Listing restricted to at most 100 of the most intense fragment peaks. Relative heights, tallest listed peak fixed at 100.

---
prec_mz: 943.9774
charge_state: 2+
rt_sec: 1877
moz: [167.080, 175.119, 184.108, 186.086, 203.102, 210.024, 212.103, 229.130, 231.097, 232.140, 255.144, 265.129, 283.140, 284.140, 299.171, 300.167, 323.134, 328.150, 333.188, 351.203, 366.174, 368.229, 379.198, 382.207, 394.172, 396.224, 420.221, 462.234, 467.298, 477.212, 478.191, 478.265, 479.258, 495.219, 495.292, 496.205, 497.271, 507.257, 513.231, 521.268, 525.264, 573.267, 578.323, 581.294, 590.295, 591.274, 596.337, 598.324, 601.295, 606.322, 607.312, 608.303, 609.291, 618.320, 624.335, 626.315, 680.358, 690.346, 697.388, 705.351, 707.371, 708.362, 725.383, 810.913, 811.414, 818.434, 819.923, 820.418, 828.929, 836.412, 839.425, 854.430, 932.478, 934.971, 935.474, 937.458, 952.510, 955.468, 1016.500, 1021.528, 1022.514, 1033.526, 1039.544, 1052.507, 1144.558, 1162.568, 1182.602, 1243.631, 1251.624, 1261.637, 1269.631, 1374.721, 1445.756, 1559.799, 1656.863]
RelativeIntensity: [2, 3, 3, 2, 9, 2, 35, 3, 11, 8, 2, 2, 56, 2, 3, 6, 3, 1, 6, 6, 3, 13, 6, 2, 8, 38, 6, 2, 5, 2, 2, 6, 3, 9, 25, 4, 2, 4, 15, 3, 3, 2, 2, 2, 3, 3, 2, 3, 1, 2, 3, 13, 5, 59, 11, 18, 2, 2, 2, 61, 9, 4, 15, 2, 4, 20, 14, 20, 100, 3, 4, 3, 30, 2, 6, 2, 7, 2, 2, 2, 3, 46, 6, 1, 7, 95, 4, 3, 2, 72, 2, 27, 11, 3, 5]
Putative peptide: TEPNALVETNLSPTSTGR [99%]
Chemical formula: C78H131N23O31; Calculated mass: 1885.9381 Da; Explained intensity: 86%; Measured neutral mass: 1885.940 Da
Assignments: {"175.12": "y1", "184.11": "internal PN-CO", "186.09": "internal NA", "203.10": "a2", "212.10": "internal PN", "231.10": "b2", "232.14": "y2", "283.14": "internal PNA", "299.17": "internal NAL", "328.15": "b3", "333.19": "y3", "396.22": "internal PNAL", "420.22": "y4", "495.22": "b5-H2O", "495.29": "internal PNALV", "496.21": "b5-NH3", "513.23": "b5", "521.27": "y5", "601.30": "y6-NH3", "608.30": "b6-H2O", "609.29": "b6-NH3", "618.32": "y6", "624.34": "internal PNALVE", "626.32": "b6", "697.39": "a7", "705.35": "y7", "707.37": "b7-H2O", "708.36": "b7-NH3", "725.38": "b7", "818.43": "y8", "819.92": "y16-H2O(2+)", "820.42": "y16-NH3(2+)", "828.93": "y16(2+)", "836.41": "b8-H2O", "854.43": "b8", "932.48": "y9", "934.97": "precursor-H2O(2+)", "937.46": "b9-H2O", "955.47": "b9", "1016.50": "y10-NH3", "1033.53": "y10", "1144.56": "y11-H2O", "1162.57": "y11", "1182.60": "b11", "1243.63": "y12-H2O", "1251.62": "b12-H2O", "1261.64": "y12", "1269.63": "b12", "1374.72": "y13", "1445.76": "y14", "1559.80": "y15", "1656.86": "y16"}

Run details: The sample was obtained from Toxoplasma gondii RH. Sample conditions: strain: RH Δku80 TATi; material: tachyzoites; treatment: biotin; dose: 150 µM; time: 24 h; medium: ED1 medium in human foreskin fibroblasts; extract: streptavidin pulldown. Proteolysis was carried out with trypsin. Analysis was carried out on Q Exactive.